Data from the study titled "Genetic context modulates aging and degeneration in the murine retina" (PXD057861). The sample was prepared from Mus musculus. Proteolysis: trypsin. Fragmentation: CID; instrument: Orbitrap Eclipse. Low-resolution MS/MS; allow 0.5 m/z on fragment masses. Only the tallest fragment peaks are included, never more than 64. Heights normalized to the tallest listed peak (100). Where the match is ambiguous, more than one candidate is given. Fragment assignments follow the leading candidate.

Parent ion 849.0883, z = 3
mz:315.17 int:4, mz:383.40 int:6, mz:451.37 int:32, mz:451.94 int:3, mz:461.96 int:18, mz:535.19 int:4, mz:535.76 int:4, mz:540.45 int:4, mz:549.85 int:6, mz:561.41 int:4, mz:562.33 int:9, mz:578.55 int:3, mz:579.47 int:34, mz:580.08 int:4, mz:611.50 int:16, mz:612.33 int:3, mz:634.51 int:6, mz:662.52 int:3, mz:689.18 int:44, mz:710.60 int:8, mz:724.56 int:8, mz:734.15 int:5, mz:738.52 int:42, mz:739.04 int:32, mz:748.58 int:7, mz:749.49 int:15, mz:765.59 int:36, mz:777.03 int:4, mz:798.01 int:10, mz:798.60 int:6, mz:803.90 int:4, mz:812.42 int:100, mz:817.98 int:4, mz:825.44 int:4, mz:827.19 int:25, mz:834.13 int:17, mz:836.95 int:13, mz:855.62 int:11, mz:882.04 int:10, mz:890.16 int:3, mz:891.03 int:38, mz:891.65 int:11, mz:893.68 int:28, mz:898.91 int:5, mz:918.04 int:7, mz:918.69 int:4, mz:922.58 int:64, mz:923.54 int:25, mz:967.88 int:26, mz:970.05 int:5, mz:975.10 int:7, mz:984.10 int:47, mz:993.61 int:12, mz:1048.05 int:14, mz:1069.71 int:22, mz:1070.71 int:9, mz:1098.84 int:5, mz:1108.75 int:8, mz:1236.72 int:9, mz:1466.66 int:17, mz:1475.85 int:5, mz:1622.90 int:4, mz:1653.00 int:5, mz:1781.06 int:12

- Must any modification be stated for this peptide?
  Yes, this peptide carries a TMTpro tag on the N-terminus and a TMTpro tag on K16.

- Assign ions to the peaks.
  y1 +K(+304.21) = 451.37; y2 +Q = 579.47; y3 +W = 765.59; y3^2 = 383.40; y5 +GA = 893.68; y6^2 +W = 540.45; y10^2 = 777.03; y12^2 +PF = 898.91; b3 +(+304.21)-SIE = 634.51; b4 +D = 749.49; b6 +PF = 993.61; b7 +D = 1108.75; b8 +Q = 1236.72; b10 +DD = 1466.66; b10^2 = 734.15; b11 +W = 1653.00; b11^2 = 827.19; b12^2 +G = 855.62; b13 +A = 1781.06; b13^2 = 891.03; b14^2 +W = 984.10; b15^2 +Q = 1048.05; y2-H2O = 561.41; y3-NH3 = 748.58; y9-H2O^2 = 710.60; y12-H2O^2 = 890.16; b11-H2O^2 = 817.98; b13-H2O^2 = 882.04; b14-H2O^2 = 975.10

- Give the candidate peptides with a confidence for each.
    (+304.21)-SIEDPFDQDDWGAWQK(+304.21)	0.99

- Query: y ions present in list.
  y1, y2, y3, y5, y6, y10 and y12.

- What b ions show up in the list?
  b3, b4, b6, b7, b8, b10, b11, b12, b13, b14 and b15.

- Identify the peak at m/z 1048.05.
  m/z 1048.05 is b15^2: the first 15 residues (SIEDPFDQDDWGAWQ), charge 2+.